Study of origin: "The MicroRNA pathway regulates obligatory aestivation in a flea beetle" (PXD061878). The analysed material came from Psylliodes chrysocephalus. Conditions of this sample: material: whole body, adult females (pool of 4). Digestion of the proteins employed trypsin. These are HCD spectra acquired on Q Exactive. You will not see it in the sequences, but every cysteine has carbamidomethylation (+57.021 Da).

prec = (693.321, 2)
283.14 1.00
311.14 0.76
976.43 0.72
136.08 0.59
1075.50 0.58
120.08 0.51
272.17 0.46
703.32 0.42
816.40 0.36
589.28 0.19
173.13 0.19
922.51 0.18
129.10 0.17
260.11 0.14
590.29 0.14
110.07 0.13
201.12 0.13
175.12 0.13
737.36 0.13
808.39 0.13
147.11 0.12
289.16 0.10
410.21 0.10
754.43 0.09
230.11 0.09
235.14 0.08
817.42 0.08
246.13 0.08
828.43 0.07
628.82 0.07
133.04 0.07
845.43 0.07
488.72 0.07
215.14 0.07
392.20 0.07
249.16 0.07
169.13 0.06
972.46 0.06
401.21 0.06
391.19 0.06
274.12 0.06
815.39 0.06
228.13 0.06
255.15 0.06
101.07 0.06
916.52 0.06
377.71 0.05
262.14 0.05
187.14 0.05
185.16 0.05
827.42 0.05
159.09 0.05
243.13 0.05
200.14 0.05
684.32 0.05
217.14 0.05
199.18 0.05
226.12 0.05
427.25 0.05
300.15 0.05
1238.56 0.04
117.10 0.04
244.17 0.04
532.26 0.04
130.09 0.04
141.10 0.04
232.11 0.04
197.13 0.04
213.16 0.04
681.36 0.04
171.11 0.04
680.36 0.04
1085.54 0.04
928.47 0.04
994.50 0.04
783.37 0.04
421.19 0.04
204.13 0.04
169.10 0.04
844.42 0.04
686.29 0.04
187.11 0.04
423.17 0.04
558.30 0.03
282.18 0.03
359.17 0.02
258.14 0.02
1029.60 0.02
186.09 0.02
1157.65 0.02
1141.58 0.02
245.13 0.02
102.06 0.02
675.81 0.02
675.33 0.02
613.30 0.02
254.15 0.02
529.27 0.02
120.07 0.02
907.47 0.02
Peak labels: 102.06 -> imm. E | 120.08 -> imm. F | 133.04 -> imm. C(cam) | 136.08 -> imm. Y | 175.12 -> y1 | 200.14 -> int LN-CO | 228.13 -> int LN | 232.11 -> int VC-CO | 246.13 -> int CL-CO | 255.15 -> y2-NH3 | 260.11 -> int VC | 272.17 -> y2 | 274.12 -> int CL | 283.14 -> a2 | 311.14 -> b2 | 401.21 -> y3 | 410.21 -> b3 | 423.17 -> int YVC | 488.72 -> y8^2 | 532.26 -> y4 | 589.28 -> y5 | 686.29 -> y6-NH3 | 703.32 -> y6 | 816.40 -> y7 | 976.43 -> y8 | 1075.50 -> y9 | 1238.56 -> y10
Candidate: FYVCLNGMEPR
Probability: 0.99
PTMs: only the fixed ones; Matched intensity: 61%; Precursor neutral mass: 1384.627 Da; Residues whose order the peaks leave open: none
Likely interfering peptide: FEDHTKDVLSVAFSVDNR, charge 3, m/z 693.68; its peaks: 289.16 -> y2 | 590.29 -> y5 | 737.36 -> y6 | 808.39 -> y7 | 994.50 -> y9